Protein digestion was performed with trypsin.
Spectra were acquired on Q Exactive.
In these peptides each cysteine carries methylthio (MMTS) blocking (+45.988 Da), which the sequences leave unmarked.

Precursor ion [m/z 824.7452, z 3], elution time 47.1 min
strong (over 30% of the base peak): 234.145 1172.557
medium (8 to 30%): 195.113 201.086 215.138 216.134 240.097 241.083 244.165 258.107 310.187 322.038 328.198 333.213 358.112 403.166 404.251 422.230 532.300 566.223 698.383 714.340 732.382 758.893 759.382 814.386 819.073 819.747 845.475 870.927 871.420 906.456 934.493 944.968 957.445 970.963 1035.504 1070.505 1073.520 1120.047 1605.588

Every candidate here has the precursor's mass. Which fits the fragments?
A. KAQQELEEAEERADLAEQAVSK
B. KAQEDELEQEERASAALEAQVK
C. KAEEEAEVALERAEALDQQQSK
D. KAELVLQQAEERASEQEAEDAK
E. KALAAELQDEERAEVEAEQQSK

KAQQELEEAEERADLAEQAVSK, listed as A. How many b and y ions match? 16 for A, 3 for B, 4 for C, 2 for D and 3 for E.

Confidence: almost certain
Assigned peaks: 201.086 -> internal-EA, 216.134 -> y2-H2O, 234.145 -> y2, 240.097 -> internal-QE-H2O, 258.107 -> internal-QE, 310.187 -> b3-H2O, 328.198 -> b3, 333.213 -> y3, 404.251 -> y4, 532.300 -> y5, 698.383 -> b6, 732.382 -> y7, 758.893 -> y14++, 814.386 -> b14++, 819.073 -> p-NH3+++, 845.475 -> y8, 870.927 -> b15++, 906.456 -> b16++, 970.963 -> b17++, 1070.505 -> b19++, 1120.047 -> b20++, 1172.557 -> y21++